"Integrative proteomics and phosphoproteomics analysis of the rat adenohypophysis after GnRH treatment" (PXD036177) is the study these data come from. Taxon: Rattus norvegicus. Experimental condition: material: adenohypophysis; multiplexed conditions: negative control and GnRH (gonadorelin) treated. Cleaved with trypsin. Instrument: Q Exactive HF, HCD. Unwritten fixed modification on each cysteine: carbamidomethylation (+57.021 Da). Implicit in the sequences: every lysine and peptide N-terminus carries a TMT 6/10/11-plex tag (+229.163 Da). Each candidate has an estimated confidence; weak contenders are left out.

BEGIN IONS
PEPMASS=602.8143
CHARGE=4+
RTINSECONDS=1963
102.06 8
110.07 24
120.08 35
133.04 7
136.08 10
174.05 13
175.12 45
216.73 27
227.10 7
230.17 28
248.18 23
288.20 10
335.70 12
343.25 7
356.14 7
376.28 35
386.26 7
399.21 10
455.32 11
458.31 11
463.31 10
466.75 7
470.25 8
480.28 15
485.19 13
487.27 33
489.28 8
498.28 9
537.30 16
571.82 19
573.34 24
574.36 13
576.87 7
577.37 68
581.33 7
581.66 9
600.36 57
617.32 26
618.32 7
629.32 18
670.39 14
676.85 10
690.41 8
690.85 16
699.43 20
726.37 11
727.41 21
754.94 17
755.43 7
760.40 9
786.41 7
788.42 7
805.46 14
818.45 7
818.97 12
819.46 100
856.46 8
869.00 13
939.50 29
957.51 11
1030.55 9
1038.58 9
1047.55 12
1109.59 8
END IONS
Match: AADKDNCFATEGPN(+0.98)LVAR 98%
Modified residues: deamidation on N14
Molecular formula: C97[13C]8H168N26[15N]2O34S
Precursor error: +3.0 ppm
Explained intensity: 35%
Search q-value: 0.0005
Species: Rattus norvegicus
Measured neutral mass: 2407.228 Da
Marked peaks:
  175.12 y1 +R
  458.31 y4 +LVA
  573.34 y5 +N(+0.98)
  670.39 y6 +P
  335.70 y6++
  727.41 y7 +G
  856.46 y8 +E
  957.51 y9 +T
  487.27 b3 +AAD
  480.28 b5++ +KD
  537.30 b6++ +N
  617.32 b7++ +C
  690.85 b8++ +F
  726.37 b9++ +A
  939.50 y9-H2O
  470.25 y9-H2O++
  102.06 immonium E
  120.08 immonium F
  133.04 immonium C(cam)
  230.17 tag ion